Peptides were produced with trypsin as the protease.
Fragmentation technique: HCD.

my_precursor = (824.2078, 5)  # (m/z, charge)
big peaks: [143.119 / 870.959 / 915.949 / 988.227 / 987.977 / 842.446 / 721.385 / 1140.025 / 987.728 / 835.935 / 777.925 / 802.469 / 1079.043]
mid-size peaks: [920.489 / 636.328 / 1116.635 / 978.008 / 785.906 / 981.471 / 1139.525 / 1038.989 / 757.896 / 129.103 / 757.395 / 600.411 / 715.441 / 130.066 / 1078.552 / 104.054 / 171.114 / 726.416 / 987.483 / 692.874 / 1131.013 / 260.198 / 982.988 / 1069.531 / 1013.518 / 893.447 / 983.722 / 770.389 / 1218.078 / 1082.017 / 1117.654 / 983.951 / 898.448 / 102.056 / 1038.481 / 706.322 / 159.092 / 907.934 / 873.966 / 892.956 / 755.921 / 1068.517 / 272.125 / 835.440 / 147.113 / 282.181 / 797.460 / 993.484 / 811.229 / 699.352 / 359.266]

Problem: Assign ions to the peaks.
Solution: 102.06 (imm(E)); 104.05 (imm(M)); 129.10 (y1-H2O); 143.12 (a2); 147.11 (y1); 171.11 (b2); 260.20 (y2); 272.13 (int. GVD); 359.27 (y3); 600.41 (y5); 706.32 (b7); 715.44 (y6); 721.39 (b14++); 755.92 (y14++); 777.93 (b15++); 802.47 (y7); 835.94 (y15++); 842.45 (b16++); 870.96 (b17++); 915.95 (y16++); 920.49 (b18++); 978.01 (b19++); 981.47 (y17++); 1038.48 (y18++); 1038.99 (y18++ M+1); 1069.53 (b21-H2O++); 1078.55 (b21++); 1082.02 (y19++); 1116.64 (y10); 1131.01 (y20-NH3++); 1139.53 (y20++); 1140.03 (y20++ M+1)

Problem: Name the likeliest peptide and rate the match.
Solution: GLPDDHAGPIRVVNIEGVDSNMC(cam)C(cam)GTHVSNLSDLQVIK - confident